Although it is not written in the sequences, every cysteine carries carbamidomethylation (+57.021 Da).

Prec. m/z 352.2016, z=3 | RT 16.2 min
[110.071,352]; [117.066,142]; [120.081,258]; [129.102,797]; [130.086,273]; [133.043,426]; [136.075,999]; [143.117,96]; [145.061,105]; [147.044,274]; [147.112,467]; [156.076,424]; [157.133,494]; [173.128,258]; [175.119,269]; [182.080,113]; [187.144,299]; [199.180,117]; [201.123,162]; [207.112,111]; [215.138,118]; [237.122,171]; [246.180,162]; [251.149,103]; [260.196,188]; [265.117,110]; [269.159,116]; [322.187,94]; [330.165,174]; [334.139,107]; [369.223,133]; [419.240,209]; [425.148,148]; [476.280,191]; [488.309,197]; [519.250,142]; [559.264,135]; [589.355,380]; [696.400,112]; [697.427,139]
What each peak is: 147.112 is y1+ +K | 246.180 is y2+ +V | 488.309 is y4+ +IE | 696.400 is y6+ +AH | 145.061 is b2+ +SG | 129.102 is y1-H2O+ | 130.086 is y1-NH3+ | 117.066 is a2+ | 110.071 is immonium H
Likeliest peptide: SGTLAHIEVK
Reliability: high, 99%
Could also be: nothing close
Chemical formula: C46H79N13O15
Precursor mass error: +1.1 ppm
Matched intensity: 27%

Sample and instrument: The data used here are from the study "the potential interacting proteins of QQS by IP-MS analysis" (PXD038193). The sample was obtained from Arabidopsis thaliana. Sample conditions: material: anthers; time: flower stage 12-15; genotype: QQS overexpression (35S:QQS-Flag); extract: anti-FLAG immunoprecipitation. Protease for the digest: trypsin. Run on LTQ, fragmented with HCD.